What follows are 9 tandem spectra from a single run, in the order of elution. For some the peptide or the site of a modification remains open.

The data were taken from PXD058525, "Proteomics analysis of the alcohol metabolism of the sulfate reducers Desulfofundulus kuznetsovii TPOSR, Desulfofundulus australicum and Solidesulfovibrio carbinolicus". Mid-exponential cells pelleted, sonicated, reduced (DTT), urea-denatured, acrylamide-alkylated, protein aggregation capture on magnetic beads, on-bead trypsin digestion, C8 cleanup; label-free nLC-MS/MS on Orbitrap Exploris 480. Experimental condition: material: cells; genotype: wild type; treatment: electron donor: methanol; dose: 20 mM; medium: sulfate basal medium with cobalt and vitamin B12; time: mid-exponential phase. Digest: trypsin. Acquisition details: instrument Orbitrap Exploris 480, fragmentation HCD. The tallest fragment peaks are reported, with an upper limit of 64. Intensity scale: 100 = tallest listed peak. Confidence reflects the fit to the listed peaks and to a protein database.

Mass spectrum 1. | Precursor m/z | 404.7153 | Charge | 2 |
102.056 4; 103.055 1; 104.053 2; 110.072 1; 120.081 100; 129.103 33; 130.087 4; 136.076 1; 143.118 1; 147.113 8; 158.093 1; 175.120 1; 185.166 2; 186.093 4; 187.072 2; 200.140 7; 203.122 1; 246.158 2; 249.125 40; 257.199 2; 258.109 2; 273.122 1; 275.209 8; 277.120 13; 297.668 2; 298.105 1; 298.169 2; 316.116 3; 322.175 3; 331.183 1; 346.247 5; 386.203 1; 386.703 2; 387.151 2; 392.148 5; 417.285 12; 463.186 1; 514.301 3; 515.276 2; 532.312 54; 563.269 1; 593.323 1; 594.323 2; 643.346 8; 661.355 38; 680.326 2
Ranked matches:
- FEDAAKK	99%
Formula: C36H57N9O12 | Calculated mass: 807.4127 Da | Share of listed intensity explained: 92% | Protein: Probable membrane transporter protein (C3Y92_03315, A0A4P6HGU7) | Cleavage: one end was not made by the enzyme | Stretches of unproven order: none
Labelled peaks: 102.056 = immonium E | 120.081 = immonium F | 129.103 = y1-H2O | 130.087 = y1-NH3 | 147.113 = y1 | 187.072 = internal DA | 200.140 = internal AK | 249.125 = a2 | 257.199 = y2-H2O | 258.109 = internal DAA | 275.209 = y2 | 277.120 = b2 | 298.105 = internal EDA-H2O | 316.116 = internal EDA | 322.175 = y6-H2O^2 | 331.183 = y6^2 | 346.247 = y3 | 386.203 = internal DAAK | 387.151 = internal EDAA | 392.148 = b3 | 417.285 = y4 | 463.186 = b4 | 514.301 = y5-H2O | 532.312 = y5 | 643.346 = y6-H2O | 661.355 = y6

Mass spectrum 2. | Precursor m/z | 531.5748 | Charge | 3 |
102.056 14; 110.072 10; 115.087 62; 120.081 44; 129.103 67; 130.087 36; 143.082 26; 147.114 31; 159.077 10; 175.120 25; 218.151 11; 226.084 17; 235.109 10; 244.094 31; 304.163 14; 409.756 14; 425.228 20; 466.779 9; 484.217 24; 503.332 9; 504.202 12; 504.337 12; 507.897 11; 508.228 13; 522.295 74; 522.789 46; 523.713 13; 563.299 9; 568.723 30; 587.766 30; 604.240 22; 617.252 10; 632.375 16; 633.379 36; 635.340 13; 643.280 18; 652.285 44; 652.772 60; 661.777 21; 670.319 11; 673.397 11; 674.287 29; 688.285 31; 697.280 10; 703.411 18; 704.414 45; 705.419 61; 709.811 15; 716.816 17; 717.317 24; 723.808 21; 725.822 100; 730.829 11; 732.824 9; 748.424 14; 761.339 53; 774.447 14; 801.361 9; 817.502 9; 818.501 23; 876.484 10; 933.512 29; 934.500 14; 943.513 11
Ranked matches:
- AAFEAAHAAEEAPAAK with a calcium ion in place of two protons (+37.947 Da); the site is not settled	90%
Protein: Fumarate hydratase (C3Y92_04755, A0A4P6HYZ6)
Labelled peaks: 102.056 = immonium E | 110.072 = immonium H | 115.087 = a2 | 120.081 = immonium F | 129.103 = y1-H2O | 130.087 = y1-NH3 | 143.082 = b2 | 147.114 = y1 | 218.151 = y2 | 484.217 = y14^3 | 504.202 = b10^2 | 507.897 = y15^3 | 508.228 = y15^3 iso1 | 568.723 = b11^2 | 587.766 = y12^2 | 604.240 = b12^2 | 643.280 = y13-H2O^2 | 652.285 = y13^2 | 652.772 = b13^2 | 688.285 = b14^2 | 716.816 = y14-H2O^2 | 717.317 = y14-NH3^2 | 723.808 = b15^2 | 725.822 = y14^2 | 761.339 = y15^2

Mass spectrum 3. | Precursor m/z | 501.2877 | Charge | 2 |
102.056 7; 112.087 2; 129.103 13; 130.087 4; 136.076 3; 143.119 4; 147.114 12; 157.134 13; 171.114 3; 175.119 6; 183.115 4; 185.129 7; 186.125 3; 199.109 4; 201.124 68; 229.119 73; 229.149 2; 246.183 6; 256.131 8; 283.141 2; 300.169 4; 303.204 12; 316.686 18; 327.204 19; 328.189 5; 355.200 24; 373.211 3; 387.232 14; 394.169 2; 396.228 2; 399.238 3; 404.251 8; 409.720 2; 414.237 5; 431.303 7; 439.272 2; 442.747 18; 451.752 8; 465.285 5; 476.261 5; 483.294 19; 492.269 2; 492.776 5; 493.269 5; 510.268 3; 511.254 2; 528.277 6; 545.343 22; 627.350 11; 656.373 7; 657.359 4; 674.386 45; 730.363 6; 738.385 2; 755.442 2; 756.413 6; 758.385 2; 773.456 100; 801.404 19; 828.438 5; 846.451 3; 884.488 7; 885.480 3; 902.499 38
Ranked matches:
- VEVENGKVK	99%
Formula: C43H76N12O15 | Calculated mass: 1000.5553 Da | Share of listed intensity explained: 65% | Protein: Periplasmic [NiFe] hydrogenase large subunit (C3Y92_13770, A0A4V0YR16) | Cleavage: one end was not made by the enzyme | Stretches of unproven order: G6-K7
Labelled peaks: 102.056 = immonium E | 129.103 = y1-H2O | 130.087 = y1-NH3 | 147.114 = y1 | 186.125 = internal GK | 201.124 = a2 | 229.119 = b2 | 246.183 = y2 | 300.169 = internal NGK | 328.189 = b3 | 387.232 = y7^2 | 399.238 = internal NGKV | 431.303 = y4 | 442.747 = y8-H2O^2 | 451.752 = y8^2 | 492.776 = precursor-NH3^2 | 545.343 = y5 | 656.373 = y6-H2O | 657.359 = y6-NH3 | 674.386 = y6 | 738.385 = b7-H2O | 755.442 = y7-H2O | 773.456 = y7 | 884.488 = y8-H2O | 885.480 = y8-NH3 | 902.499 = y8

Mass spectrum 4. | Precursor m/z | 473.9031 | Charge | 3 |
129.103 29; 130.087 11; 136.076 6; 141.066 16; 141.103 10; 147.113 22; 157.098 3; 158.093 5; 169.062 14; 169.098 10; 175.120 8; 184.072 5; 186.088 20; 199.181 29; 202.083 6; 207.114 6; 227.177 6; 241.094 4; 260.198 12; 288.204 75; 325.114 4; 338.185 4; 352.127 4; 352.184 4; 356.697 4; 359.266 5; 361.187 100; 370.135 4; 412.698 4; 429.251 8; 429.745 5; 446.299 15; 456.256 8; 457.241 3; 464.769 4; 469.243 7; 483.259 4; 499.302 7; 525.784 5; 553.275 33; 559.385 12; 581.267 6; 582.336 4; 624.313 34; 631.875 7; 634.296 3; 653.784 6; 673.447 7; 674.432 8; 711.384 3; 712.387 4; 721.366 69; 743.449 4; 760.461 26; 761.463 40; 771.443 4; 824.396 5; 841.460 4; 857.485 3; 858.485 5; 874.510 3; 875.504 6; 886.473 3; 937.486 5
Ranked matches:
- GDGGT(-18.01)LLDKNEYR	20%
- GD(-18.01)GGTLLDKNEYR	15%
- other	65%
Too few site-determining ions to place the modification firmly.
Labelled peaks, assuming the first: 136.076 = immonium Y | 158.093 = y1-NH3 | 175.120 = y1 | 202.083 = a3 | 338.185 = y2 | 352.127 = b5-H2O | 370.135 = b5 | 412.698 = y6^2 | 469.243 = y7^2 | 525.784 = y8^2 | 581.267 = y4 | 624.313 = y11^2 | 824.396 = y6 | 937.486 = y7

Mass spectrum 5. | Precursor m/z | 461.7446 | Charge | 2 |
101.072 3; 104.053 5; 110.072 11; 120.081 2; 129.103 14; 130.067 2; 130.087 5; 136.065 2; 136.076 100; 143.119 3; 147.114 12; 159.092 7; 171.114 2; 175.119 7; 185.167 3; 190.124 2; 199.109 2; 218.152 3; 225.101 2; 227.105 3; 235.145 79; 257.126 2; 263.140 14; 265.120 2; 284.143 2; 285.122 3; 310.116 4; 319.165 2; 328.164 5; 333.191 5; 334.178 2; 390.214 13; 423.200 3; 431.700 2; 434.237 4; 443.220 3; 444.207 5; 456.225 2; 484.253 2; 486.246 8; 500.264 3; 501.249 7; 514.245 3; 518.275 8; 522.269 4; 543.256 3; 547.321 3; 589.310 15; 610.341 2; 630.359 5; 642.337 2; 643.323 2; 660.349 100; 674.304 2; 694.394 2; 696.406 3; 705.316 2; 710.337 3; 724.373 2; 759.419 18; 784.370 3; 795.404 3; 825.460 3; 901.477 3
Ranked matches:
- YVAAQGWK	99%
Formula: C44H63N11O11 | Calculated mass: 921.4709 Da | Share of listed intensity explained: 76% | Protein: Radical SAM protein (C3Y92_18835, A0A4P6HPF7) | Stretches of unproven order: none
Labelled peaks: 101.072 = immonium Q | 129.103 = y1-H2O | 130.087 = y1-NH3 | 136.076 = immonium Y | 143.119 = internal VA-CO | 147.114 = y1 | 159.092 = immonium W | 171.114 = internal VA | 235.145 = a2 | 257.126 = internal AQG | 263.140 = b2 | 328.164 = internal AAQG | 333.191 = y2 | 334.178 = b3 | 390.214 = y3 | 500.264 = y4-H2O | 501.249 = y4-NH3 | 518.275 = y4 | 589.310 = y5 | 643.323 = y6-NH3 | 660.349 = y6 | 759.419 = y7

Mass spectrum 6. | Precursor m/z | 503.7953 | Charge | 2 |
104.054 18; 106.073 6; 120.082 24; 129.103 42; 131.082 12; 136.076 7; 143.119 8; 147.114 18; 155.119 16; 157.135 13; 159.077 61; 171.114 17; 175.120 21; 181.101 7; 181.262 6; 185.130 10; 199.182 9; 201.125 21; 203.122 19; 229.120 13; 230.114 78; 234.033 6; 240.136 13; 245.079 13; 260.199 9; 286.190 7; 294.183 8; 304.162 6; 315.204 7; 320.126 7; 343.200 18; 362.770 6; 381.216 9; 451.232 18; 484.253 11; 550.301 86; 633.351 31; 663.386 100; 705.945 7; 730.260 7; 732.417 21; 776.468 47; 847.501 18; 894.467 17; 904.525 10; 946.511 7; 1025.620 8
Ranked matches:
- TGALIVFER isolated at M+1	99%
Formula: C46H76N12O13 | Calculated mass: 1004.5655 Da | Share of listed intensity explained: 57% | Protein: Diadenylate cyclase (dacA, A0A4P6HP72) | Stretches of unproven order: none
Labelled peaks: 120.082 = immonium F | 131.082 = a2 | 157.135 = internal AL-CO | 159.077 = b2 | 175.120 = y1 | 185.130 = internal AL | 230.114 = b3 | 304.162 = y2 | 315.204 = a4 | 343.200 = b4 | 451.232 = y3 | 550.301 = y4 | 663.386 = y5 | 776.468 = y6 | 847.501 = y7 | 904.525 = y8

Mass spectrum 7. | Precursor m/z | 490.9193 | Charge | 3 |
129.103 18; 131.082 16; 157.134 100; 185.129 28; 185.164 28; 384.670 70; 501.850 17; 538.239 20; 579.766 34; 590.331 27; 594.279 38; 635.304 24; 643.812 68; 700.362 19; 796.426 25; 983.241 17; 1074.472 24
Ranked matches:
- ALVISMDLPFAQK with a calcium ion in place of two protons (+37.947 Da); the site is not settled	40%
- other	60%
Labelled peaks: 129.103 = y1-H2O | 157.134 = a2 | 185.129 = b2 | 590.331 = y5 | 594.279 = y10^2 | 635.304 = y11-NH3^2 | 643.812 = y11^2 | 700.362 = y12^2 | 1074.472 = y9

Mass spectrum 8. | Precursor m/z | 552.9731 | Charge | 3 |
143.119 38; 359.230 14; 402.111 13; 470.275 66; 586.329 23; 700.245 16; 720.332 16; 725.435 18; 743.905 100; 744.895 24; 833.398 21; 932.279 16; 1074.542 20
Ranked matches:
- AVDSIPDLVAALPTPR and a sodium ion in place of a proton (+21.982 Da), position not fixed by the fragments	40%
- other	60%
Labelled peaks: 143.119 = a2 | 470.275 = y4 | 586.329 = y11^2 | 720.332 = b7 | 725.435 = y7 | 743.905 = y14^2 | 833.398 = b8 | 1074.542 = b11

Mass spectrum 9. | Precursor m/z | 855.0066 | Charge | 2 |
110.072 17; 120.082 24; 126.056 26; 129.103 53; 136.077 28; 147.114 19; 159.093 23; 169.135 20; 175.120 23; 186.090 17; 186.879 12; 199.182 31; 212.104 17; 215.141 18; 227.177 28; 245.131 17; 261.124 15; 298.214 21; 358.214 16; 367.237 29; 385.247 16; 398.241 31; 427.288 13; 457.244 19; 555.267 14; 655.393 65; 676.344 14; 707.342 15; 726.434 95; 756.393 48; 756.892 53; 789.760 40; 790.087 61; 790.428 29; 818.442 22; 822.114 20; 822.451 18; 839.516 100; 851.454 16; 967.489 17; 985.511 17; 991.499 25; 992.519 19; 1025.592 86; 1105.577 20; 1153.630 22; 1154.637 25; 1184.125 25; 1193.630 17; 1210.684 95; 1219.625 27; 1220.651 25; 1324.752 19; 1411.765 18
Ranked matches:
- LLASLGQWIAPAAAAVR isolated at M+1	98%
Formula: C79H130N22O20 | Calculated mass: 1706.9832 Da | Share of listed intensity explained: 39% | Protein: histidine kinase (C3Y92_04485, A0A4P6HHP8) | Stretches of unproven order: G6-Q7, P11-V16
Labelled peaks: 159.093 = immonium W | 175.120 = y1 | 186.090 = internal GQ | 199.182 = a2 | 227.177 = b2 | 298.214 = b3 | 367.237 = b4-H2O | 385.247 = b4 | 655.393 = y7 | 726.434 = y8 | 839.516 = y9 | 1025.592 = y10 | 1210.684 = y12